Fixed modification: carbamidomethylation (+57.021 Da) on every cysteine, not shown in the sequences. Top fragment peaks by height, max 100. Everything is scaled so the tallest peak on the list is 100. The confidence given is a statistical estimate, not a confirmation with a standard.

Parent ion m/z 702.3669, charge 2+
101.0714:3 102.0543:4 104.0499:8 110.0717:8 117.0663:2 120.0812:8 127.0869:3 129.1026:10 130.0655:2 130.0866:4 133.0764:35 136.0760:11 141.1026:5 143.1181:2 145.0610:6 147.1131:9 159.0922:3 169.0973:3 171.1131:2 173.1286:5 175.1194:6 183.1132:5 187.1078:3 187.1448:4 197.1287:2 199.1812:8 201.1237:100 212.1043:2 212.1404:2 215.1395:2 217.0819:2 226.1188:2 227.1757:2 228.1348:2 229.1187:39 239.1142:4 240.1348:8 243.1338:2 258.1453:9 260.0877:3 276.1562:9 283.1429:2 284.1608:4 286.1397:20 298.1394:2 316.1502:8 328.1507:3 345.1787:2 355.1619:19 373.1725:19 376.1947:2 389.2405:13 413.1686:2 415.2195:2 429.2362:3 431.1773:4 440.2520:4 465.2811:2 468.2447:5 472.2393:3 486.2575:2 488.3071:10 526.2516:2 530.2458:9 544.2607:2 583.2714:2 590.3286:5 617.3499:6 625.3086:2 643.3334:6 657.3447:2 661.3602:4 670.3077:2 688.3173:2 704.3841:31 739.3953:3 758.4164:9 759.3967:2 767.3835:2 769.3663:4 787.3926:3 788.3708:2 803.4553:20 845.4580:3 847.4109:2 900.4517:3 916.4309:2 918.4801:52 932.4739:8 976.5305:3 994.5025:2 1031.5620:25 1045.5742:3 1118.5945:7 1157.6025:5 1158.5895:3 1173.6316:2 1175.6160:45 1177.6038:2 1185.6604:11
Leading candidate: DLGSLDVSEVIEK
How sure: high
Modifications: none
Molecular formula: C60H102N14O24
Mass error: +0.1 ppm
Intensity explained: 67%
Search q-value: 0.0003
Order not shown by the fragments: D1-L2
Peak assignments: 102.0543: E immonium; 117.0663: int. GS-CO; 129.1026: y1-H2O; 130.0866: y1-NH3; 143.1181: int. LG-CO; 145.0610: int. GS; 147.1131: y1; 169.0973: int. VS-H2O; 171.1131: int. LG; 187.1078: int. VS; 201.1237: a2; 215.1395: int. IE-CO; 217.0819: int. SE; 229.1187: b2; 243.1338: int. IE; 258.1453: a3; 276.1562: y2; 286.1397: b3; 298.1394: int. SLD-H2O; 316.1502: int. SLD; 345.1787: a4; 355.1619: b4-H2O; 373.1725: b4; 389.2405: y3; 415.2195: int. SLDV; 429.2362: int. SEVI; 431.1773: int. DVSE; 468.2447: b5-H2O; 486.2575: b5; 488.3071: y4; 583.2714: b6-H2O; 617.3499: y5; 704.3841: y6; 769.3663: b8-H2O; 787.3926: b8; 803.4553: y7; 916.4309: b9; 918.4801: y8; 1031.5620: y9; 1118.5945: y10; 1157.6025: y11-H2O; 1158.5895: y11-NH3; 1175.6160: y11

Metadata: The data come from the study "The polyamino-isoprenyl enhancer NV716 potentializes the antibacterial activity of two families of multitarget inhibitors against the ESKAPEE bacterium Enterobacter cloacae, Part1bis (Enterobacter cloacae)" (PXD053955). organism=Enterobacter cloacae. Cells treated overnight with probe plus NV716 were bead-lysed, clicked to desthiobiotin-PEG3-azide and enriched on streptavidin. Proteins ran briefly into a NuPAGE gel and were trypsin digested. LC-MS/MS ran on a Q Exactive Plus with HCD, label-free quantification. Conditions of this sample: strain: ATCC 23355; material: cell lysate; extract: streptavidin enrichment of click-labelled proteins. Digestion enzyme: trypsin. Which instrument? Q Exactive Plus. Processing: isotope clusters collapsed and converted to charge 1; other peaks left as measured.